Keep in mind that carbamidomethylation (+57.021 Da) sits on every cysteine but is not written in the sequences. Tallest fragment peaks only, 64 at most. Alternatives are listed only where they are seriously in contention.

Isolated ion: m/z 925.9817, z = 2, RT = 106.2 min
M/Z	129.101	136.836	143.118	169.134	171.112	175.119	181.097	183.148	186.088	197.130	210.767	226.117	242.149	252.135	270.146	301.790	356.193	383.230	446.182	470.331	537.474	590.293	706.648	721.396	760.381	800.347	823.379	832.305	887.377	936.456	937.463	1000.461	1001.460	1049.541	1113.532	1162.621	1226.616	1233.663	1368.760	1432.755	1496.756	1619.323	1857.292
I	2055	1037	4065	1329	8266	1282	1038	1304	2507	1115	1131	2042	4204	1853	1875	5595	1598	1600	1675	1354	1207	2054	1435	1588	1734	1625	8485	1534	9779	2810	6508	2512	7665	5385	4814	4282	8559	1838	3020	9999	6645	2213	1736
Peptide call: GLANPTALLLSSM[Oxidation]MM[Oxidation]LR (confidence 35%); or GLANPTALLLSSMM[Oxidation]M[Oxidation]LR (confidence 35%); or GLANPTALLLSSM[Oxidation]M[Oxidation]MLR (confidence 30%)
Source protein: Isocitrate dehydrogenase [NAD] subunit 2, mitochondrial (SMACR_00855, A0A8S9A8N9) | Taxon: Sordaria macrospora | Neutral mass: 1849.949 Da
Matched peaks (best match): 143.118 a2, 171.112 b2, 175.119 y1, 242.149 b3, 252.135 int(PTA-H2O), 270.146 int(PTA), 356.193 b4, 383.230 int(PTAL), 721.396 b8-NH3, 800.347 y6, 823.379 y7-CH4SO, 887.377 y7, 936.456 y8-CH4SO, 1000.461 y8, 1049.541 y9-CH4SO, 1113.532 y9, 1226.616 y10, 1233.663 y11-CH4SO

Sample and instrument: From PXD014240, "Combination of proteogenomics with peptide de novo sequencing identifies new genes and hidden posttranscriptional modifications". Organism of origin: Sordaria macrospora. Conditions of this sample: strain: R19027 (wild type); genotype: wild type; genome: PRJNA391581; material: mycelium; time: 7 days; medium: BMM liquid medium; method: trypsin digestion, pH 8. Proteins were digested with trypsin.